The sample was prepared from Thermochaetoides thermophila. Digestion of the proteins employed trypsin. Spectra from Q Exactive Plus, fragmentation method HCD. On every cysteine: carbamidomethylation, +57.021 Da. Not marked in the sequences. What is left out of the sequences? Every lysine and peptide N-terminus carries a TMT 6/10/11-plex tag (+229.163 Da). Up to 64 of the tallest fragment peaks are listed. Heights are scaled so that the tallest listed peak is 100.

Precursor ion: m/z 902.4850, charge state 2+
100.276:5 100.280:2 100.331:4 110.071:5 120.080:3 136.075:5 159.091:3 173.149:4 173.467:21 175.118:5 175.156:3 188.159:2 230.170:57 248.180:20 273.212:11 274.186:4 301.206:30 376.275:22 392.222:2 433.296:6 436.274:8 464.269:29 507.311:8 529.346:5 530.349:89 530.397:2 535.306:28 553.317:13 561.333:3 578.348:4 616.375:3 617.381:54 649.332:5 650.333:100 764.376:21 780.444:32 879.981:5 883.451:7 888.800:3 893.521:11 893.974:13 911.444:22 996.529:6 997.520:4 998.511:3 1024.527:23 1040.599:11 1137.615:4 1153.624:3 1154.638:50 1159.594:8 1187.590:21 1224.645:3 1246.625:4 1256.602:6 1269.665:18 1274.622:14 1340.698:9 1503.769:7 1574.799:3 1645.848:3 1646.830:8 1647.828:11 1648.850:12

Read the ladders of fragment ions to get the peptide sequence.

Since the precursor at m/z 902.4850 has charge 2+, its neutral mass is 1802.955 Da.

From the C-terminus, the y series, with water plus one proton (19.018) as its origin:
y1 376.275: +357.257 = K(+229.16)
y2 433.296: +57.021 = G
y3 530.349: +97.053 = P
y4 617.381: +87.032 = S
y5 780.444: +163.063 = Y
y6 893.521: +113.077 = L/I
y7 1040.599: +147.078 = F
y8 1154.638: +114.039 = N
y9 1269.665: +115.027 = perhaps D
y10 1340.698: +71.033 = A
y11 1503.769: +163.071 = Y
MH+ exceeds the last y ion by 300.19, corresponding to A with the terminal +229.16

b series, reading in from the N-terminus, initial value a proton (1.007):
b1 301.206: +300.199 = A with the terminal +229.16
b2 464.269: +163.063 = Y
b3 535.306: +71.037 = A
b4 650.333: +115.027 = perhaps D
b5 764.376: +114.043 = N
b6 911.444: +147.068 = F
b7 1024.527: +113.083 = L/I
b8 1187.590: +163.063 = Y
b9 1274.622: +87.032 = S
Step from the final b ion to the whole peptide (MH+ - H2O): 511.33 = a stretch that the mass alone does not identify

Result: AYA[115.027]NFLYSPGK, incomplete where a mass is shown. Read L as L or I.

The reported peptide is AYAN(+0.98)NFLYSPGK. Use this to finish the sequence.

N(+0.98) accounts for the 115.027 gap (calc. 115.027).
Its calculated mass is 1802.961 Da, and the precursor gives 1802.955.

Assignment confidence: 99%
Labelled peaks:
376.275: y1
433.296: y2
530.349: y3
617.381: y4
780.444: y5
893.521: y6
1040.599: y7
1154.638: y8
1269.665: y9
1340.698: y10
1503.769: y11
301.206: b1
464.269: b2
535.306: b3
650.333: b4
764.376: b5
911.444: b6
1024.527: b7
1187.590: b8
1274.622: b9
1137.615: y8-NH3
1256.602: b9-H2O
273.212: a1
436.274: a2
507.311: a3
883.451: a6
996.529: a7
1159.594: a8
1246.625: a9
893.974: prec-NH3²⁺
120.080: imm(F)
136.075: imm(Y)
230.170: whole tag